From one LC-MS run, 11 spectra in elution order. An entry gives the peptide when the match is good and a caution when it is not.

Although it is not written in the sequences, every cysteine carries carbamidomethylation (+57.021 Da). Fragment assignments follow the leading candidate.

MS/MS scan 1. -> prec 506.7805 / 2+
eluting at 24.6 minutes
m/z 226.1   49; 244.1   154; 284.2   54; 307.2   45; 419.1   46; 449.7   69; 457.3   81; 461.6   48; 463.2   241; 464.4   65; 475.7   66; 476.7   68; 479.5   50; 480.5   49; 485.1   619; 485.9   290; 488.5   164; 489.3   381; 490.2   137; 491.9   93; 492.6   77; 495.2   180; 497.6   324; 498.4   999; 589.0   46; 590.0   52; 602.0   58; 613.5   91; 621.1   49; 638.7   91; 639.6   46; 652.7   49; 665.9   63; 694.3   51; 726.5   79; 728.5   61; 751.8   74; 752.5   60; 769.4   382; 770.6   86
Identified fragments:
y2-H2O	226.1
y2	244.1
y5++	307.2
y4	457.3
precursor-H2O++	497.6
y5	613.5
y6	728.5
b7-NH3	752.5
b7	769.4
b7 isotope	770.6
Top hit: [+43.0058]-AAVDRNVPK - 0.85

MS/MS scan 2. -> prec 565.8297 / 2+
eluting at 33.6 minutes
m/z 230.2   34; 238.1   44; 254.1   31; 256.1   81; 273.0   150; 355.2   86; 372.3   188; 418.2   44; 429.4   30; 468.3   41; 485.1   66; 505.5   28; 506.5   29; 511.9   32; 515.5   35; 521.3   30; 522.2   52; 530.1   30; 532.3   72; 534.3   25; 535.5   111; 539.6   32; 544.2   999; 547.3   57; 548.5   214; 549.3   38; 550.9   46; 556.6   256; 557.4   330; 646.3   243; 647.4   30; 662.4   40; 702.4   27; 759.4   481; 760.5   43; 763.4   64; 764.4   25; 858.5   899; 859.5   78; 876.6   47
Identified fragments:
b2-NH3	256.1
b2	273.0
b3-NH3	355.2
b3	372.3
y4	418.2
b4-NH3	468.3
b4	485.1
y5	532.3
precursor-H2O++	556.6
y6	646.3
y6 isotope	647.4
y7	759.4
y7 isotope	760.5
y8	858.5
y8 isotope	859.5
Top hit: TK[+43.0058]VLNNGTLK - 0.80 or [+43.0058]-TKVLNNGTLK - 0.10
Localization is not certain.

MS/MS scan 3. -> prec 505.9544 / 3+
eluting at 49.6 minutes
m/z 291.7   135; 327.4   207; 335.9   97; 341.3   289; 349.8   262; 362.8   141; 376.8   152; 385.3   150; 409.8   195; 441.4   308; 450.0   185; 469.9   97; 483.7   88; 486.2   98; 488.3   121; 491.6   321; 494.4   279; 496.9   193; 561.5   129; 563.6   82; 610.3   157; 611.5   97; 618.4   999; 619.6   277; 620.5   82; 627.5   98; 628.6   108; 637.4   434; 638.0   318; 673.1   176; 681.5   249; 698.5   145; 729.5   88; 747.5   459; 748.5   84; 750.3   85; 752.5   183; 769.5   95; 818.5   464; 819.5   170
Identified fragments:
b6++	349.8
b7++	385.3
y8++	409.8
b8++	450.0
y5	561.5
y6	618.4
y6 isotope	619.6
b5	627.5
y12++	637.4
y13++	673.1
b6-NH3	681.5
b6	698.5
y7	747.5
y7 isotope	748.5
b7	769.5
y8	818.5
y8 isotope	819.5
Top hit: K[+43.0058]ADRIAAEGSTLIK - 0.60 or [+43.0058]-KADRIAAEGSTLIK - 0.30
Localization is not certain.

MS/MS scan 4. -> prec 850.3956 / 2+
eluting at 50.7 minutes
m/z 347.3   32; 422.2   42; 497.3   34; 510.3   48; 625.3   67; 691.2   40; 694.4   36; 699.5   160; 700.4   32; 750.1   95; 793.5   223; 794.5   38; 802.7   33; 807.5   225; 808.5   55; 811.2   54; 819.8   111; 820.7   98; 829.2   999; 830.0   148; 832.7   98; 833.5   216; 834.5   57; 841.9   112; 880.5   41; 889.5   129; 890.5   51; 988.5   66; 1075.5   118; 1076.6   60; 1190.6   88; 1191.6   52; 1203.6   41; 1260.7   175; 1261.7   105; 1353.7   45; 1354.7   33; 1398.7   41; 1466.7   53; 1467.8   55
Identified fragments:
y3	347.3
b4-H2O	422.2
b5	497.3
y4	510.3
b6	625.3
b7-H2O	694.4
y12++	699.5
y13++	750.1
y14++ or b8-H2O	793.5
b9-H2O	880.5
y7	889.5
y7 isotope	890.5
y8	988.5
y9	1075.5
y9 isotope	1076.6
b11	1190.6
b11 isotope	1191.6
y10	1203.6
y11	1260.7
y11 isotope	1261.7
b12	1353.7
b12 isotope	1354.7
b13	1466.7
b13 isotope	1467.8
Top hit: [+43.0058]-ASTHGQSVSYEYISK - 0.85

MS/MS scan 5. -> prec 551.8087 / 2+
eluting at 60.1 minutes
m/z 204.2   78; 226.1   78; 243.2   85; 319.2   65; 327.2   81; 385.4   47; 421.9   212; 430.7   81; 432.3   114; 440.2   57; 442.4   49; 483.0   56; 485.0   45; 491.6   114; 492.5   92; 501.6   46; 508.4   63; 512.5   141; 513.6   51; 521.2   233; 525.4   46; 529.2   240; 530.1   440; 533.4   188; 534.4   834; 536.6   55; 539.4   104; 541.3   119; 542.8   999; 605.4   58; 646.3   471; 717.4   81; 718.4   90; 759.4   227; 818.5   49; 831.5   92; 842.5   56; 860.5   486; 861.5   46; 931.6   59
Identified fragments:
y2	204.2
b2-NH3	226.1
b2	243.2
y3	319.2
b3-NH3	327.2
y8-H2O++	421.9
y8++	430.7
y4	432.3
b4-NH3	440.2
b5-NH3	539.4
precursor-H2O++	542.8
y6	646.3
y7	759.4
y8-H2O	842.5
y8	860.5
y8 isotope	861.5
y9	931.6
Top hit: [+43.0058]-KATLVDIDGK - 0.80 or K[+43.0058]ATLVDIDGK - 0.10
Localization is not certain.

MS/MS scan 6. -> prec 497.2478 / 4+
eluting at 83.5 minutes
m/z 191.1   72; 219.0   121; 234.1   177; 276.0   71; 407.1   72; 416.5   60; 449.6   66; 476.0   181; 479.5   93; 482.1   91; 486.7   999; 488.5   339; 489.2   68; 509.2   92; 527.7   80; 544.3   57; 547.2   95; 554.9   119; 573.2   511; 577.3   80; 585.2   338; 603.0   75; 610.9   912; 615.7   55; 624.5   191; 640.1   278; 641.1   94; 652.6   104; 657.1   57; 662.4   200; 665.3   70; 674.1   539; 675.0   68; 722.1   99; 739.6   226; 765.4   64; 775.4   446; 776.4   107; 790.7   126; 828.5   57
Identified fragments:
y2	234.1
b3	407.1
y4	509.2
b4	544.3
y14+++	573.2
b14+++	585.2
y10-H2O++	603.0
y15+++	610.9
b10++	624.5
y5	640.1
y5 isotope	641.1
b11++	674.1
y12++	722.1
b12++	739.6
y13++	790.7
Top hit: [+43.0058]-LLHHYGVRDIVMCDSK - 0.80

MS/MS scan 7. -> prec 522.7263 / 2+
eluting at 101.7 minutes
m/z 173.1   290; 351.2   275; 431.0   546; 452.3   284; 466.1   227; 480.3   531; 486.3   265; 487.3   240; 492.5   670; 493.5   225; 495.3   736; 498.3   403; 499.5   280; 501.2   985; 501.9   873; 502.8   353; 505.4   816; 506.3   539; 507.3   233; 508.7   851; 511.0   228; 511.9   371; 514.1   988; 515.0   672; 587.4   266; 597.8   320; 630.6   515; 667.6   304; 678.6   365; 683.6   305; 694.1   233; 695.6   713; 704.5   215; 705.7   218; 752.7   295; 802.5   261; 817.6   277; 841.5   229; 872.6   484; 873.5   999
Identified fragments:
b1	173.1
y3	351.2
y4	498.3
precursor-H2O++	514.1
b6	694.1
b7	841.5
y8	872.6
Top hit: [+43.0058]-EAGDMFFGK - 0.30

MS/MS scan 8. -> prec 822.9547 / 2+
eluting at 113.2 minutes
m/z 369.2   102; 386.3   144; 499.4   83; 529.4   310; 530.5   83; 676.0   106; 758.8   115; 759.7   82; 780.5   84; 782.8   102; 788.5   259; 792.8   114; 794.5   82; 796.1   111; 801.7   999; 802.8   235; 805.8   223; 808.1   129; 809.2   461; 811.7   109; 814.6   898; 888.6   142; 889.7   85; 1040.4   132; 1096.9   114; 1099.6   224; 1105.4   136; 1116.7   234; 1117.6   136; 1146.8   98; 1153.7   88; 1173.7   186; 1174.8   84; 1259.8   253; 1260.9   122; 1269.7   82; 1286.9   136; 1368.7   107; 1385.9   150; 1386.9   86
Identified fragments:
b3-NH3	369.2
b3	386.3
b4	499.4
y5	529.4
y5 isotope	530.5
b7	888.6
b7 isotope	889.7
b9-NH3	1099.6
b9	1116.7
b9 isotope	1117.6
y10	1146.8
b10	1173.7
b10 isotope	1174.8
y11	1259.8
y11 isotope	1260.9
b11-NH3	1269.7
b11	1286.9
b12-NH3	1368.7
b12	1385.9
b12 isotope	1386.9
Top hit: [+43.0058]-RADLPYEIDGIVIK - 0.70

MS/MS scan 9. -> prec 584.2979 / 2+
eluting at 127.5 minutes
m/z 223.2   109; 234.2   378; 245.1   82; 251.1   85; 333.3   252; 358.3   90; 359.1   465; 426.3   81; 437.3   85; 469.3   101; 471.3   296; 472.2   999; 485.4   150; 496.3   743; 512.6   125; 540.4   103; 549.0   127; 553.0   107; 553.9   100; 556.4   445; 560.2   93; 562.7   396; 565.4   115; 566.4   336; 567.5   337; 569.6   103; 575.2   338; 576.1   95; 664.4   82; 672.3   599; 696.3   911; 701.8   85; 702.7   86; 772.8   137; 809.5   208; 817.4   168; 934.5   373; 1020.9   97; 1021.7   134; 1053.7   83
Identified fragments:
y2	234.2
y3	333.3
b3	359.1
b4	472.2
y4	496.3
y5-H2O	565.4
precursor-H2O++	575.2
b6	672.3
y6	696.3
y7	809.5
b7-H2O	817.4
b8	934.5
Top hit: [+43.0058]-ADELLSYVSK - 0.85

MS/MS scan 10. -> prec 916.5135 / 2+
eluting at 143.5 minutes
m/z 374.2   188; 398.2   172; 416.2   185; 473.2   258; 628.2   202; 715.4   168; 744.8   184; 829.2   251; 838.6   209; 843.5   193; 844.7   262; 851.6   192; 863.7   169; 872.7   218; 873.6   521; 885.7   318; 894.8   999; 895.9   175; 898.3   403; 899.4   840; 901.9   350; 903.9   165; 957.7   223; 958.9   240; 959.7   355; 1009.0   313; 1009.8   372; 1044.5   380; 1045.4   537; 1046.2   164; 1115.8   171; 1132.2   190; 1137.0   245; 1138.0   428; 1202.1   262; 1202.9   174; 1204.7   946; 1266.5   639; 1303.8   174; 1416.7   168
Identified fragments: nothing assigned
Top hit: unknown

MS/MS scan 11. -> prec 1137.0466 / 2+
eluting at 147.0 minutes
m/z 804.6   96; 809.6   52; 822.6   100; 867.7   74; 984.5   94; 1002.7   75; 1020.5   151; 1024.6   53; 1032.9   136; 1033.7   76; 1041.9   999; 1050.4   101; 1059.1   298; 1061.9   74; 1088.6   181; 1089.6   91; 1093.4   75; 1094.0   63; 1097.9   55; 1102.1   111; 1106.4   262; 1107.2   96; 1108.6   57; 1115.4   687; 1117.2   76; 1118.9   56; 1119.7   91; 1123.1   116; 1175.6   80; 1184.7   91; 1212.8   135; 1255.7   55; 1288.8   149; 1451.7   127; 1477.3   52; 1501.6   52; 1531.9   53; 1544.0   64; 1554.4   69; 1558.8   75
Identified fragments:
y7 or b9-H2O	804.6
b9	822.6
y20++	1002.7
y21++	1059.1
y10	1061.9
a12	1184.7
b12	1212.8
a13	1255.7
y13	1451.7
Top hit: [+43.0058]-LLGGGGPNIDCDASVLMLENGK - 0.40

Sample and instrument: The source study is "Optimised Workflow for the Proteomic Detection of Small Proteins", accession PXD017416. Taxonomy: Bacillus subtilis subsp. subtilis str. 168. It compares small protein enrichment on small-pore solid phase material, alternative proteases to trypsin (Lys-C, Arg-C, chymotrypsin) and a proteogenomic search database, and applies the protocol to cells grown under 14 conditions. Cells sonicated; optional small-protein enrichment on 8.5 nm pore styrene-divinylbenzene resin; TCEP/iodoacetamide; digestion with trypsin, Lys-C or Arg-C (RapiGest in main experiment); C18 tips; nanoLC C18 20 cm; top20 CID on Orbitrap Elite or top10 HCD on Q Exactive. Experimental condition: strain: 168 trp+; material: cells; extract: Lys-C digest; method: LTQ Orbitrap Elite, CID. Proteolytic enzyme: trypsin. The fragmentation method was CID. Fragment m/z values are accurate only to about 0.5.